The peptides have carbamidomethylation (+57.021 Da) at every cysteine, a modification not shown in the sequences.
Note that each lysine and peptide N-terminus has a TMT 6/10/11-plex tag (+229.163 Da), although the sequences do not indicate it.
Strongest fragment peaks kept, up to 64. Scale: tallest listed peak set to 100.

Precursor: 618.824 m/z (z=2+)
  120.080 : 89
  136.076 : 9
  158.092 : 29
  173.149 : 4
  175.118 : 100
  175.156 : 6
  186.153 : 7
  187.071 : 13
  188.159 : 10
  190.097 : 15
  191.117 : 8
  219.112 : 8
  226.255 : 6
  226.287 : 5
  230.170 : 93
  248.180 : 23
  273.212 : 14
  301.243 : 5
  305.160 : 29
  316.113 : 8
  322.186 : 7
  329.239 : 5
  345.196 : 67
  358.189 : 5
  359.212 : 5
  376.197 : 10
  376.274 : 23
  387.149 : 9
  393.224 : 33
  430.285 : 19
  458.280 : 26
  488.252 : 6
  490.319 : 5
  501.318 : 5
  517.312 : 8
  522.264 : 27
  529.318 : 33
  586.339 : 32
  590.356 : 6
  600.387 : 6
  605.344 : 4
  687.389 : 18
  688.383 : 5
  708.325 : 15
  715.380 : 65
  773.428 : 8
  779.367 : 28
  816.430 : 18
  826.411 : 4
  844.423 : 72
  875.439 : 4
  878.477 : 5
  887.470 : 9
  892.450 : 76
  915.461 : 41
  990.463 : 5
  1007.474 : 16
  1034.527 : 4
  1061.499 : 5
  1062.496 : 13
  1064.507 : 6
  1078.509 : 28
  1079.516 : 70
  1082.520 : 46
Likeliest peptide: DLAGEEAFR
Assignment confidence: almost certain
Not ruled out: none
Modifications: only the fixed ones | Formula: C51[13C]4H86N13[15N]O18 | Calculated mass: 1235.6349 Da | Backbone bonds with an ion: 8 of 8 | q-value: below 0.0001 | Source protein: Zinc finger protein 185 (ZNF185, O15231) | Protein positions: 324-332
Explained peaks: 175.118 = y1; 230.170 = intact tag; 120.080 = imm(F); 892.450 = y8; 844.423 = b6; 345.196 = b1; 715.380 = b5; 915.461 = b7; 393.224 = y3; 529.318 = b3; 586.339 = b4; 158.092 = y1-NH3; 305.160 = y2-NH3; 779.367 = y7; 522.264 = y4; 458.280 = b2; 430.285 = a2; 816.430 = a6; 687.389 = a5; 708.325 = y6; 187.071 = int. GE; 376.197 = y3-NH3; 887.470 = a7; 387.149 = int. AGEE; 316.113 = int. GEE; 191.117 = int. AF-CO; 219.112 = int. AF; 322.186 = y2; 501.318 = a3; 826.411 = b6-H2O

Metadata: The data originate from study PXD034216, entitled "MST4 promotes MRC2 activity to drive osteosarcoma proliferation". The sample was obtained from Homo sapiens. Enzyme: trypsin. MS2 spectra: HCD, acquired on Orbitrap Fusion.